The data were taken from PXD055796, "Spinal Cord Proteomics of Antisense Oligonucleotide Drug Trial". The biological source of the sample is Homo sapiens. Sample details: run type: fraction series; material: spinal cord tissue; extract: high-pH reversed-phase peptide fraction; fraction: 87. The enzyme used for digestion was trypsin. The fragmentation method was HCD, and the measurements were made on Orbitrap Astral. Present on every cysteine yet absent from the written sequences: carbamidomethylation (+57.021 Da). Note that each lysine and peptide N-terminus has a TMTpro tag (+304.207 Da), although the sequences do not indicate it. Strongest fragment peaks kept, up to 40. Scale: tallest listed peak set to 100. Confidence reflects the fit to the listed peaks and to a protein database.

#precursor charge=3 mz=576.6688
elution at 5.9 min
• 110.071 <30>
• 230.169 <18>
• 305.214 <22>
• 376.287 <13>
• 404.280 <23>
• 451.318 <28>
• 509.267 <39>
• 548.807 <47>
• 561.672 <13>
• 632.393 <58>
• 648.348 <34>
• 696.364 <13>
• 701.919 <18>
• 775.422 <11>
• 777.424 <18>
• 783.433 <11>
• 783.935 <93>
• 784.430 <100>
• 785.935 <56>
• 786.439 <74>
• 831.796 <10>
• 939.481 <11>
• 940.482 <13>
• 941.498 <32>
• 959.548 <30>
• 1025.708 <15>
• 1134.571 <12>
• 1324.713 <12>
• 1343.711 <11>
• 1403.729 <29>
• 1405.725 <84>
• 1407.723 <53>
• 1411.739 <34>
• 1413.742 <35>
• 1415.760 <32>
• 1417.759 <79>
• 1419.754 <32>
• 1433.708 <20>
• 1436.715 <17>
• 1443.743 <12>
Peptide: VVEHPEFLK + a sodium ion in place of a proton (+21.982 Da) (site open)
Assignment confidence: 0.90
Precursor neutral mass: 1726.985 Da
What each peak is:
451.318 → y1
959.548 → y5
548.807 → y6(2+)
1324.713 → y8
404.280 → b1
632.393 → b3
509.267 → b6(2+)
376.287 → a1
110.071 → imm(H)
305.214 → cleaved tag